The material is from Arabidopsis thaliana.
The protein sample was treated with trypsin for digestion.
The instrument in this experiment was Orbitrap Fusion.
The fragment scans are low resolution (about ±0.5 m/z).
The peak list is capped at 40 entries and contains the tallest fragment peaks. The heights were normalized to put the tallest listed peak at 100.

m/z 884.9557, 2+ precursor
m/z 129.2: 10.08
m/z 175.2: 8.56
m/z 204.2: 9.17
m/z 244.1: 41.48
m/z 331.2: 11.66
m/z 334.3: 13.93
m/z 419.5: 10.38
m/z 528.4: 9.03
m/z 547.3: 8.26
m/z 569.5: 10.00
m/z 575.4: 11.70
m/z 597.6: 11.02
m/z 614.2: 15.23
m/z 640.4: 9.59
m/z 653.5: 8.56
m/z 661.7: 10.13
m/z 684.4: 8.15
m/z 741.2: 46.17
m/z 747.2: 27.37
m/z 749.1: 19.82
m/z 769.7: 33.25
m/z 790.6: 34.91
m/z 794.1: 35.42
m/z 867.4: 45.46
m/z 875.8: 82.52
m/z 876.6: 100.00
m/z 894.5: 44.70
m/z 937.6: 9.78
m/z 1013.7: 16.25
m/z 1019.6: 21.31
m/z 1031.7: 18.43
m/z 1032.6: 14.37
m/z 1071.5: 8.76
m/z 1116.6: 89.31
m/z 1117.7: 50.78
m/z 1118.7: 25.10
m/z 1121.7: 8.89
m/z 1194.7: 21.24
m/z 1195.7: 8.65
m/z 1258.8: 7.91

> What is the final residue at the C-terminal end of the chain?
K = lysine.

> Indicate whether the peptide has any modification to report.
No modifications to list.

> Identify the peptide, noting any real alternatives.
IYGLQYHPEVTHSPK
Posterior probability: 99%

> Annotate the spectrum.
244.1: y2
331.2: y3
569.5: y5
894.5: y8
1031.7: y9
1194.7: y10
747.2: y13^2
334.3: b3
575.4: b5
129.2: y1-18
875.8: p-18^2
1032.6: y9 M+1
1195.7: y10 M+1

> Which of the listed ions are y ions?
y2, y3, y5, y8, y9, y10 and y13.

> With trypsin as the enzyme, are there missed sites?
Count: 0.